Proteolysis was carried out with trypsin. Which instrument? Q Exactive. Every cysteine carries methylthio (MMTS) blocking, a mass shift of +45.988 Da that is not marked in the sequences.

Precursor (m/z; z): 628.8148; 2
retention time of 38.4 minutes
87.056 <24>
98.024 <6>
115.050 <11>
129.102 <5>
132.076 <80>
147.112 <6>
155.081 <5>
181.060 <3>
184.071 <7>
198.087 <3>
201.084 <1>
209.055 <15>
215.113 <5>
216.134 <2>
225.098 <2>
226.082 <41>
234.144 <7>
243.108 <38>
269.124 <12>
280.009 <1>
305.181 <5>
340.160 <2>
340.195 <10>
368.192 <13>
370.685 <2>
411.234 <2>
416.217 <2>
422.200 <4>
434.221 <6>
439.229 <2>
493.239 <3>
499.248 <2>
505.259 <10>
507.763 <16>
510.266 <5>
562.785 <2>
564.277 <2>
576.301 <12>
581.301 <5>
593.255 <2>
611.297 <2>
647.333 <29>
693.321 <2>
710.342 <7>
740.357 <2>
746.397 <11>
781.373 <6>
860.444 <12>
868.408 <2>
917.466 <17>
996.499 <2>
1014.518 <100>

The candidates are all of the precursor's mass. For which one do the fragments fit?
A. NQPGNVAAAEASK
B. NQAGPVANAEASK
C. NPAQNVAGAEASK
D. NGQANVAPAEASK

A; NQPGNVAAAEASK.

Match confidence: secure, 99%
Explained peaks:
- a1, 87.056
- y1-H2O, 129.102
- y1, 147.112
- int. PG, 155.081
- a2, 215.113
- y2-H2O, 216.134
- b2-H2O, 225.098
- b2-NH3, 226.082
- y2, 234.144
- b2, 243.108
- int. PGN, 269.124
- y3, 305.181
- b3, 340.160
- int. PGNV, 368.192
- y4-H2O, 416.217
- y4, 434.221
- int. PGNVA, 439.229
- y11-NH3++, 499.248
- y5, 505.259
- y11++, 507.763
- int. PGNVAA, 510.266
- y12-H2O++, 562.785
- y6, 576.301
- y7, 647.333
- y8, 746.397
- y9, 860.444
- y10, 917.466
- y11-H2O, 996.499
- y11, 1014.518